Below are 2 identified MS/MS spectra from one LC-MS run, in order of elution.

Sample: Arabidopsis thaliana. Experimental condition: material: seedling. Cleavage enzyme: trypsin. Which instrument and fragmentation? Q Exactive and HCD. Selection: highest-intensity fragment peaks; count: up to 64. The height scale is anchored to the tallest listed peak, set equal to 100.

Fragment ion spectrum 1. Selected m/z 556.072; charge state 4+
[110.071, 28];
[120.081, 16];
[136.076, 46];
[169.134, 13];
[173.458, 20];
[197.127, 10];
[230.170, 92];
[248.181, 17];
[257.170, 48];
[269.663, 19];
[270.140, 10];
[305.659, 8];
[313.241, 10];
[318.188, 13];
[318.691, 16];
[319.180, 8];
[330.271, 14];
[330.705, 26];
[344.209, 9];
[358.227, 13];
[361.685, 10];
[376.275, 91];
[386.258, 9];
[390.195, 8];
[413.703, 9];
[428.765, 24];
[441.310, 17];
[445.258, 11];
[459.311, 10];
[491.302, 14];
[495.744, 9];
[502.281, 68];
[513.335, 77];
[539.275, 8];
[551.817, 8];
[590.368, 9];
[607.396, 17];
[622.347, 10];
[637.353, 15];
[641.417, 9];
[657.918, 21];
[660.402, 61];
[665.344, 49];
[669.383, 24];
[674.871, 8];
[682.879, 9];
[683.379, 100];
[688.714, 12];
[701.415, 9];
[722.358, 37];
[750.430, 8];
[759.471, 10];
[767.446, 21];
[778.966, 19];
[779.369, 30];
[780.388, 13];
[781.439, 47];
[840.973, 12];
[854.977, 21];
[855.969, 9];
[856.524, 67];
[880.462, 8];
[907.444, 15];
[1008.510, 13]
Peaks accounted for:
b9 2+	683.38
tag ion	230.17
y1	376.28
y2	513.34
b3	502.28
y5	856.52
y3	660.40
b4	665.34
y2 2+	257.17
b11 2+	781.44
immonium Y	136.08
b5	722.36
immonium H	110.07
y3 2+	330.71
y5 2+	428.77
y7 2+	657.92
b12 2+	854.98
y10 2+	778.97
y6 2+	607.40
immonium F	120.08
b7	907.44
a4	637.35
internal-PV-CO	169.13
b1	358.23
b2	445.26
internal-TK[TMT6plex]	459.31
y4	759.47
internal-PV	197.13
p-NH3 4+	551.82
b9-NH3 2+	674.87
First choice: [TMT6plex]-QSGYGGQTK[TMT6plex]PVFHK[TMT6plex] (99%)
Intensity explained: 72%
Cleavages seen: 12 of 13

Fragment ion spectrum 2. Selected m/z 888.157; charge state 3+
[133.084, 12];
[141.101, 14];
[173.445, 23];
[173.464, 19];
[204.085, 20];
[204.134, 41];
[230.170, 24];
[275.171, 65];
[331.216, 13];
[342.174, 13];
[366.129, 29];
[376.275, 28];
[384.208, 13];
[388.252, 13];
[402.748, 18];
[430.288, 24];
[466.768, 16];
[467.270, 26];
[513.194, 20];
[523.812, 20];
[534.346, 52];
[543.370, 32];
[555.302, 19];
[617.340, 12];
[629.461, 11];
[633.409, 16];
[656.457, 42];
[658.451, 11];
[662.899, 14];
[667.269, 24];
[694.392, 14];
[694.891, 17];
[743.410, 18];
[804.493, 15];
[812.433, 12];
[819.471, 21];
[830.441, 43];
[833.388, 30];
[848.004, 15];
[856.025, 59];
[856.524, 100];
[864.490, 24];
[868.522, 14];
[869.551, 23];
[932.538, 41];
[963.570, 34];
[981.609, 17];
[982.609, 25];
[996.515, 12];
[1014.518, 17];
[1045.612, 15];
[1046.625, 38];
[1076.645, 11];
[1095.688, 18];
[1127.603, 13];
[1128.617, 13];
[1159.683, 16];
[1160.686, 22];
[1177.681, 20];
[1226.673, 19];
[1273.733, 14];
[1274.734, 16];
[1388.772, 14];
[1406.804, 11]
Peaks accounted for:
y3	534.35
b6	830.44
y1	376.28
tag ion	230.17
y6	819.47
b10	1226.67
b5	743.41
b8	1014.52
y4	633.41
b9	1127.60
b8-H2O	996.52
b6-H2O	812.43
First choice: [TMT6plex]-VADDLSPSIVFIDEIDAVGTK[TMT6plex] (90%)
Intensity explained: 19%
Cleavages seen: 9 of 20